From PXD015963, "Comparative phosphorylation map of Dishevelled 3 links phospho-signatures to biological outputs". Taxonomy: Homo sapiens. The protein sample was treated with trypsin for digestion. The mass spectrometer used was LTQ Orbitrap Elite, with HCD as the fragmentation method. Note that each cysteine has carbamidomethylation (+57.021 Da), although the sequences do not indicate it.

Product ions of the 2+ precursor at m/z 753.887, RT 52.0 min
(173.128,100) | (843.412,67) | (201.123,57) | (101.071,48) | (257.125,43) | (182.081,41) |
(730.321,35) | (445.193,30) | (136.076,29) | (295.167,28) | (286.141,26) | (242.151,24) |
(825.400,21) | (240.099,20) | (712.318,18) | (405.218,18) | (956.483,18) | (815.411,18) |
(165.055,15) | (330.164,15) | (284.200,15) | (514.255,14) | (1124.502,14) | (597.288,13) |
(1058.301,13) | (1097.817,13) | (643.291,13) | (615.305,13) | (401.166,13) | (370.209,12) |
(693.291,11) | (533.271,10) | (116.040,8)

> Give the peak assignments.
y1 +Y at 182.081, y2 +I at 295.167, b2 +TV at 201.123, b3 +E at 330.164, b4 +D at 445.193, b7 +LDG at 730.321, b8 +L at 843.412, b9 +I at 956.483, y4-H2O at 533.271, b7-H2O at 712.318, b8-H2O at 825.400, a2 at 173.128, a8 at 815.411, internal-IQ at 242.151, internal-QQ at 257.125, internal-LDG at 286.141, internal-IQQ at 370.209, internal-DLDG at 401.166, imm(Q) at 101.071, imm(Y) at 136.076

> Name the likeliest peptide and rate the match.
TVEDLDGLIQQIY (99%)

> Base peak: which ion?
m/z: 173.128 | Ion: a2 | Description: the first 2 residues (TV), charge 1+, minus CO